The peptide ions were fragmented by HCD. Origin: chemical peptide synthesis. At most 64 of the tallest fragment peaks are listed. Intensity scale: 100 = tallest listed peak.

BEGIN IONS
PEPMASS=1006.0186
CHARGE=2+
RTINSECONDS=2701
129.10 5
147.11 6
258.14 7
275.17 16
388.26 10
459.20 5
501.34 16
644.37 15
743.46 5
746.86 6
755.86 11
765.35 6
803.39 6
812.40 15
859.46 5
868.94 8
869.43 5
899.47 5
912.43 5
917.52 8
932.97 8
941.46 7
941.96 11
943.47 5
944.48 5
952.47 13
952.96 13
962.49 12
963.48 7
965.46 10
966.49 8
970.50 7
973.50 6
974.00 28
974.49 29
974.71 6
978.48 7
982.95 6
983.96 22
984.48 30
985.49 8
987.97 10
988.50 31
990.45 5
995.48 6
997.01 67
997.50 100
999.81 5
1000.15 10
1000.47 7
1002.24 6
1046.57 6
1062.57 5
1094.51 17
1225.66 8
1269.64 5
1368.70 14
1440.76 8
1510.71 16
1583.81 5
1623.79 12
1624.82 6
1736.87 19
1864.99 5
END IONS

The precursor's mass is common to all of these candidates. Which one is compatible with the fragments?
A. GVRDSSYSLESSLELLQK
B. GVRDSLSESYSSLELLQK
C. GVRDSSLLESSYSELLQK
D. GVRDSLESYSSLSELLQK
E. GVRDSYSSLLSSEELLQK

A, GVRDSSYSLESSLELLQK.

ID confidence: very strong, 99%
What each peak is:
147.11 y1+
275.17 y2+
388.26 y3+
501.34 y4+
743.46 y6+
917.52 y8+
1046.57 y9+
1583.81 y14+
765.35 b7+
965.46 b9+
1094.51 b10+
1510.71 b14+
755.86 b14++
1623.79 b15+
812.40 b15++
1736.87 b16+
868.94 b16++
932.97 b17++
258.14 y2-NH3+
746.86 b14-H2O++
803.39 b15-H2O++
129.10 a2+
997.01 parent-H2O++
997.50 parent-NH3++